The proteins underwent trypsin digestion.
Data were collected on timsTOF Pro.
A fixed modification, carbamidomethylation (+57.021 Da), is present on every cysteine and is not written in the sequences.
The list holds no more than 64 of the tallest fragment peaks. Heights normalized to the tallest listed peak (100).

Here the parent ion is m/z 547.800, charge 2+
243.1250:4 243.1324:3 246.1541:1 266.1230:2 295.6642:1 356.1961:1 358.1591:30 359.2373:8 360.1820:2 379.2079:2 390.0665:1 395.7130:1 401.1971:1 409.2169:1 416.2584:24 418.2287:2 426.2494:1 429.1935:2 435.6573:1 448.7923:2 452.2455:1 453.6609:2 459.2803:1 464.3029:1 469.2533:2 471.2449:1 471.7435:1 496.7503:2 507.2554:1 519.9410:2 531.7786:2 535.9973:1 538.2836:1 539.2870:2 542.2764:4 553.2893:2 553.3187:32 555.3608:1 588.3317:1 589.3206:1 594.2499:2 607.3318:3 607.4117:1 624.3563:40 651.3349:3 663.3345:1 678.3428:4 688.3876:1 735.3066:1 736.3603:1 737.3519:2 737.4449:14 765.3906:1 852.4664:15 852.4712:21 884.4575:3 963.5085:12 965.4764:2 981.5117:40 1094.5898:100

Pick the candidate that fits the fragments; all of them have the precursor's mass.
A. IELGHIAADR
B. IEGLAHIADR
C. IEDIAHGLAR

C, IEDIAHGLAR.

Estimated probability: 99%
Fragment ions:
243.13 b(2)
246.15 y(2)
266.12 int(AHG)
358.16 b(3)
359.24 y(3)
379.21 int(IAHG)
416.26 y(4)
418.23 y(8)-NH3 2+
429.19 int(EDIA)
471.24 b(4)
539.29 precursor-NH3 2+
542.28 b(5)
553.32 y(5)
607.33 y(6)-NH3
624.36 y(6)
736.36 b(7)
737.44 y(7)
852.47 y(8)
963.51 y(9)-H2O
981.51 y(9)
1094.59 precursor